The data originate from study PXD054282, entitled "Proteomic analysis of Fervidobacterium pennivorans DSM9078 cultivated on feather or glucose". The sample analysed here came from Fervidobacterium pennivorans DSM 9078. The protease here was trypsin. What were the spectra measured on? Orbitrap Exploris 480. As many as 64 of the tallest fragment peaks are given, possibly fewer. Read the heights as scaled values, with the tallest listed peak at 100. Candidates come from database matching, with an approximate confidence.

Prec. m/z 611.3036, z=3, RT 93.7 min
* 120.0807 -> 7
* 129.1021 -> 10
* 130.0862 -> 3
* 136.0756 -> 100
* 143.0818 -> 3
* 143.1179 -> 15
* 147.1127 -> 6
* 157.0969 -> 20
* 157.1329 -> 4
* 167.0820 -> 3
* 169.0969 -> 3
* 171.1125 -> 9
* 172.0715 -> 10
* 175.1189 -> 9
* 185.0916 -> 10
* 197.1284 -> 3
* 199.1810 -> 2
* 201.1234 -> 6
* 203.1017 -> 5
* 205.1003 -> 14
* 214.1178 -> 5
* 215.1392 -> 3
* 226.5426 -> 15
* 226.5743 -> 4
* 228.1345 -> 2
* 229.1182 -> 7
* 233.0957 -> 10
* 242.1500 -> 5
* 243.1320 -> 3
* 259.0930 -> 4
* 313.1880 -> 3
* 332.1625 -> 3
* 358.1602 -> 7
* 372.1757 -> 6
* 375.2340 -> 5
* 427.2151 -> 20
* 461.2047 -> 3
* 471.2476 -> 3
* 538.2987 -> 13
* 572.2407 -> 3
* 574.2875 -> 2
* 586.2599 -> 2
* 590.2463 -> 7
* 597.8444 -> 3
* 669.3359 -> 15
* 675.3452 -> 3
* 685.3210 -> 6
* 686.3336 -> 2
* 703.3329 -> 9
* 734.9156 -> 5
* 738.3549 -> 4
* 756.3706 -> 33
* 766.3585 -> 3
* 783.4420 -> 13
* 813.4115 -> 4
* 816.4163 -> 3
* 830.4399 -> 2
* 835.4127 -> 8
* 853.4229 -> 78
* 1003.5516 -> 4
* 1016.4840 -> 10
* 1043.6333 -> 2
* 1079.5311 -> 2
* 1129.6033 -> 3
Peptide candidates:
1) TMVEELLYPSMYTVR (near certain)
Modifications: none | Molecular formula: C82H130N18O25S2 | Mass error: -0.3 ppm | Backbone bonds with an ion: 12 of 14 | Source protein: GLUG motif-containing protein (Ferpe_1998, H9UEV3) | Residues whose order the peaks leave open: T1-M2, T13-V14
Identified fragments: 136.0756 immonium Y; 157.0969 int PS-CO; 167.0820 int PS-H2O; 175.1189 y_1+; 185.0916 int PS; 201.1234 int TV; 205.1003 a_2+; 215.1392 int EL-CO; 229.1182 int VE; 233.0957 b_2+; 243.1320 int EL; 259.0930 int EE; 332.1625 b_3+; 358.1602 int VEE; 372.1757 int EEL; 375.2340 y_3+; 427.2151 y_7++; 461.2047 b_4+; 471.2476 int VEEL; 538.2987 y_4+; 572.2407 b_5-H2O+; 590.2463 b_5+; 669.3359 y_5+; 685.3210 b_6-H2O+; 703.3329 b_6+; 738.3549 y_6-H2O+; 756.3706 y_6+; 816.4163 b_7+; 835.4127 y_7-H2O+; 853.4229 y_7+; 1016.4840 y_8+